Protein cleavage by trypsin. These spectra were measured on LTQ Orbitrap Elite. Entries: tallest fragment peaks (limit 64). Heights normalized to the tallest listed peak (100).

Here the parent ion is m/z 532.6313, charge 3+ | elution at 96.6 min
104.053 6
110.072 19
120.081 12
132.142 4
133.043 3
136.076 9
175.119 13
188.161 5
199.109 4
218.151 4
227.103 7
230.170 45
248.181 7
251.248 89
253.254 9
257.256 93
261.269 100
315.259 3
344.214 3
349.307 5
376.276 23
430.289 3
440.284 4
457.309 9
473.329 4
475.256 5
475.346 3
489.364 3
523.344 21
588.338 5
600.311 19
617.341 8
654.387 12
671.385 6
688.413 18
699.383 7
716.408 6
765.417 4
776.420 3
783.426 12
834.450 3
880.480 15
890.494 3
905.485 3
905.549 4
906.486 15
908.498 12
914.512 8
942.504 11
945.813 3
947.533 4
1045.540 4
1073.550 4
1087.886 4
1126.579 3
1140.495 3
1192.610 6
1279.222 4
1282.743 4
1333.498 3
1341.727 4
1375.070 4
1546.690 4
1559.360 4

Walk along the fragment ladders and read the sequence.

From precursor m/z 532.6313 and charge 3+, the neutral mass comes to 1594.872 Da.

y ions, from the C-terminus, starting at water plus a proton (19.018):
y1 376.276: +357.258 = K(+229.16)
y2 523.344: +147.068 = F
y3 654.387: +131.043 = M
y4 783.426: +129.039 = E
y5 880.480: +97.054 = P
Whole peptide (MH+) minus the last y ion: 715.40 = a stretch of undetermined residues

From a start of one proton (1.007), the b ions read from the N-terminal end:
b2 457.309: +456.302 = a gap that may be A + R, or L/I + N, or Q + V, after taking off the terminal +229.16 (this step gives no order)
b3 617.341: +160.032 = C(+57.02)
b4 716.408: +99.067 = V
b6 942.504: +226.096 = a gap that may be E + P (this step gives no order)
b7 1073.550: +131.046 = M
From the final b ion to the whole peptide (MH+ minus water): 504.32 = a gap that may be F + K(+229.16) (this step gives no order)

What the steps support is [456.302 Da]C[+57.0215]VPEMFK[+229.1629]; they leave the rest open.

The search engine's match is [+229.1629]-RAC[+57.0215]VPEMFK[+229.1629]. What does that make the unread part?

456.302 = [+229.1629]-RA (calculated 456.301)
Total: 1594.873 Da calculated, 1594.872 Da from the precursor.

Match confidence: 0.99
Peak identities:
mz,ion
376.276,y1
523.344,y2
654.387,y3
783.426,y4
880.480,y5
457.309,b2
617.341,b3
716.408,b4
942.504,b6
1073.550,b7
765.417,y4-H2O
1192.610,y8-H2O
440.284,b2-NH3
600.311,b3-NH3
699.383,b4-NH3
688.413,a4
914.512,a6
104.053,imm M
120.081,imm F
133.043,imm C(cam)
230.170,whole tag